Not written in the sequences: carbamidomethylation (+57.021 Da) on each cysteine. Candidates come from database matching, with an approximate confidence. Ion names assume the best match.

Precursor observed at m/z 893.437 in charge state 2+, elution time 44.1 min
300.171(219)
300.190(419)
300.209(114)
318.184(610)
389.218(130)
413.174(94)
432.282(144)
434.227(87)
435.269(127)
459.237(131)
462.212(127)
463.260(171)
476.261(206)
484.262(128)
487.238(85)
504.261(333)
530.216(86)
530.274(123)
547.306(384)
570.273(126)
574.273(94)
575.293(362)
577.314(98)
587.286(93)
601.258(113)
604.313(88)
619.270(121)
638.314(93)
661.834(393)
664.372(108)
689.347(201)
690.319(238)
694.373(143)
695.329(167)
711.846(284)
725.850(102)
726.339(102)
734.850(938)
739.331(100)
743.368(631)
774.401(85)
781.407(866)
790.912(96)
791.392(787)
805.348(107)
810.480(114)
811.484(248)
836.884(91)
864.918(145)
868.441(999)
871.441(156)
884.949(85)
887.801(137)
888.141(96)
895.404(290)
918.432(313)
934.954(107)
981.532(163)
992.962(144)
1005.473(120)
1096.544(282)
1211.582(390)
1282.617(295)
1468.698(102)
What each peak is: 432.282 [y4]; 547.306 [y5 +D]; 694.373 [y6 +F]; 781.407 [y7 +S]; 868.441 [y8 +S]; 981.532 [y9 +L]; 1096.544 [y10 +D]; 1211.582 [y11 +D]; 1282.617 [y12 +A]; 1468.698 [y13 +W]; 734.850 [y13++]; 791.392 [y14++ +L]; 864.918 [y15++ +F]; 318.184 [b3 +GFL]; 504.261 [b4 +W]; 575.293 [b5 +A]; 690.319 [b6 +D]; 805.348 [b7 +D]; 918.432 [b8 +L]; 1005.473 [b9 +S]; 530.274 [y5-NH3]; 725.850 [y13-H2O++]; 726.339 [y13-NH3++]; 300.171 [b3-H2O]
Possible peptides:
- GFLWADDLSSFDSVVK 99%
Modified residues: none
Formula: C83H120N18O26
Calculated mass: 1784.8621 Da
Intensity explained: 57%
Cleavages seen: 12 of 15
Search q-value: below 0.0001
Observed mass: 1784.859 Da
Stretches of unproven order: S13-K16

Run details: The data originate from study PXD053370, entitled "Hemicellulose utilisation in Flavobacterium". Organism of origin: Flavobacterium sp. F52. Recorded for this sample: strain: DSM2064 (UW101); material: whole cells; medium: minimal A medium with xyloglucan. Digestion protease: trypsin. The instrument used was Orbitrap Fusion.